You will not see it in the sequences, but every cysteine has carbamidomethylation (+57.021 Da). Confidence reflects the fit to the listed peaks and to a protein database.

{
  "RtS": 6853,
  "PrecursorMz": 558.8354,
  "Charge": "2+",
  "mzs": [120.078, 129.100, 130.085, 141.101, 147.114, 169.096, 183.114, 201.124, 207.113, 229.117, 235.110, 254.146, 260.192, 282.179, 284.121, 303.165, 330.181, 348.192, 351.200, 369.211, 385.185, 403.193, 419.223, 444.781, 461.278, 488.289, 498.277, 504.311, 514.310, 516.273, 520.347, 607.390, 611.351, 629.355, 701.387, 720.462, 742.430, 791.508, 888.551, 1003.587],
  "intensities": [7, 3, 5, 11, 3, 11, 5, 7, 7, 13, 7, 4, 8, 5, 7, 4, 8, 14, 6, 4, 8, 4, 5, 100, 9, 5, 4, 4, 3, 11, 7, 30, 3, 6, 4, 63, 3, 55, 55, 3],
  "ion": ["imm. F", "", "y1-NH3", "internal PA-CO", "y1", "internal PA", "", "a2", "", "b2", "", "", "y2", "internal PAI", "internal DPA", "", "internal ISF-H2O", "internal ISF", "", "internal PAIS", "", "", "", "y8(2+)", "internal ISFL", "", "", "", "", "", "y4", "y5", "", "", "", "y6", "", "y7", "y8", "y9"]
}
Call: LDPAISFLLK (prob. 0.99)
Mods: none
Chemical formula: C54H89N11O14
Calculated mass: 1115.6590 Da
Precursor mass error: -2.5 ppm
Bond coverage: 8 of 9
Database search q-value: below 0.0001
Observed mass: 1115.656 Da
Residues the ladder does not order: F7-L8

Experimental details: Experimental condition: organism: Hordeum vulgare; strain: Golden Promise; material: embryo; extract: phosphopeptide enrichment (HAMMOC, titania). Protease for the digest: trypsin. Instrument of acquisition: TripleTOF 5600.